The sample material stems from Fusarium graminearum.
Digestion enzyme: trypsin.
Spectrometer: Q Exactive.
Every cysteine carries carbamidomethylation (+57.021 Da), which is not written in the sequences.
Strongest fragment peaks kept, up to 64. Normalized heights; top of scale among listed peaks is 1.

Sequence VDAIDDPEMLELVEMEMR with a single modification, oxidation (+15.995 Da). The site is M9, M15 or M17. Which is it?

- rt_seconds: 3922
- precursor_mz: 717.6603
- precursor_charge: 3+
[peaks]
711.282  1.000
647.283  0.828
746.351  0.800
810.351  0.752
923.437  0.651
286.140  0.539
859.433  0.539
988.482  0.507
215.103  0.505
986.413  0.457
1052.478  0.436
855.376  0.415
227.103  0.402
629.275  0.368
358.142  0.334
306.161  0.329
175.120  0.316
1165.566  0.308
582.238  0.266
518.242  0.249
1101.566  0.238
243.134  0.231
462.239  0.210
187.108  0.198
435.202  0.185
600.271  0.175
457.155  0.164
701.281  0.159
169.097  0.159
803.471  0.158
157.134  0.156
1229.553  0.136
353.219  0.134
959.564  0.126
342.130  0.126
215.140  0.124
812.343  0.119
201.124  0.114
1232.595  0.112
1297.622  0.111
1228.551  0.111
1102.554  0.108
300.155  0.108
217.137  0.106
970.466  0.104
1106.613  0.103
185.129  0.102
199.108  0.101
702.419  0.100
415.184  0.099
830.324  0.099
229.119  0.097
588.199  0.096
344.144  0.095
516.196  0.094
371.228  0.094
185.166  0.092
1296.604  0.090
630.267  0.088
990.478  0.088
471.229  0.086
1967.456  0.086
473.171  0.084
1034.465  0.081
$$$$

Agreement with y2 at 306.161 and y3 at 435.202 is found for M15 but not for M17. The ions y5 at 711.282, y7 at 923.437 and b9 at 986.413 fit M15 and not M9. Site: M15. Peptide: VDAIDDPEMLELVEM[Oxidation]EMR.

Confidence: 99%
Ion assignments: y5 (711.282), y5-CH4SO (647.283), y6-CH4SO (746.351), y6 (810.351), y7 (923.437), b3 (286.140), y7-CH4SO (859.433), y8-CH4SO (988.482), b2 (215.103), b9 (986.413), y8 (1052.478), b8 (855.376), PE internal (227.103), b6 (629.275), PEM internal (358.142), y2 (306.161), y1 (175.120), y9 (1165.566), y4 (582.238), y4-CH4SO (518.242), y9-CH4SO (1101.566), LE internal (243.134), a2 (187.108), y3 (435.202), PEMLE internal (600.271), DDPE internal (457.155), AI-CO internal (157.134), b11 13C (1229.553), DPE internal (342.130), LE-CO internal (215.140), ID-CO internal (201.124), b11 (1228.551), DAI internal (300.155), AI internal (185.129), PE-CO internal (199.108), DAID internal (415.184), ID internal (229.119), IDD internal (344.144), y10 (1296.604), PEML internal (471.229), DPEM internal (473.171), y8-H2O (1034.465)